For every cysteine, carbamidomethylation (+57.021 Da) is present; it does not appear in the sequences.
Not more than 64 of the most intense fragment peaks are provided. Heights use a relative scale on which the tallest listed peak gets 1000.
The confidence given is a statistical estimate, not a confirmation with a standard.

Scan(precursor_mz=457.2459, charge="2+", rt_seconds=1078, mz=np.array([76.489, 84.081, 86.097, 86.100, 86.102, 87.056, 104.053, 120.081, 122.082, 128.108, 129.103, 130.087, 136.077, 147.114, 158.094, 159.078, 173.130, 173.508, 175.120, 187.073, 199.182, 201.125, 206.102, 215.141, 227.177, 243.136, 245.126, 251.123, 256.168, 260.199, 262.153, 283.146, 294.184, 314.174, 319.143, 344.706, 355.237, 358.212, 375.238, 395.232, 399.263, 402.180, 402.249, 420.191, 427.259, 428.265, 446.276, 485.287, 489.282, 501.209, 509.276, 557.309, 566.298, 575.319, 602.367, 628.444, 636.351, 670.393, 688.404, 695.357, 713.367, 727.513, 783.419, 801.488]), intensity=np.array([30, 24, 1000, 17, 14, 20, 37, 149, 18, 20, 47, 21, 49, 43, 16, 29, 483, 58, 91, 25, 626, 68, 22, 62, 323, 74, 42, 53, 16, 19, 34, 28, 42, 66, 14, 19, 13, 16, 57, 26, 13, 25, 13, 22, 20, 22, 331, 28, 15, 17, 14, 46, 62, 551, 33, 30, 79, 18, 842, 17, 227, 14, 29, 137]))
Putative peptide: SIFGNTFK
P(correct): 0.99
Not ruled out: -
Modifications: none; Monoisotopic mass: 912.4705 Da; Mass error: +7.4 ppm; Explained intensity: 36%; Bond coverage: 6 of 7; Protein match: Peptidyl-prolyl cis-trans isomerase D (CPR5, P35176); Residues: 108-115; Stretches of unproven order: S1-I2
Interpreted peaks:
86.097: immonium L/I
173.130: a2
713.367: y6
120.081: immonium F
201.125: b2
566.298: y5
129.103: y1-H2O
147.114: y1
294.184: y2
395.232: y3
84.081: immonium K-NH3
420.191: int. FGNT
130.087: y1-NH3
87.056: immonium N
695.357: y6-H2O
319.143: int. FGN
509.276: y4

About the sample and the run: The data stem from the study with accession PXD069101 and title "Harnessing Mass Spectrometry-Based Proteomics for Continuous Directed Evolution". organism=Saccharomyces cerevisiae. Experimental condition: method: nano C18 LC, Orbitrap Fusion DDA, label-free. Digested with trypsin. Spectra were acquired by HCD fragmentation.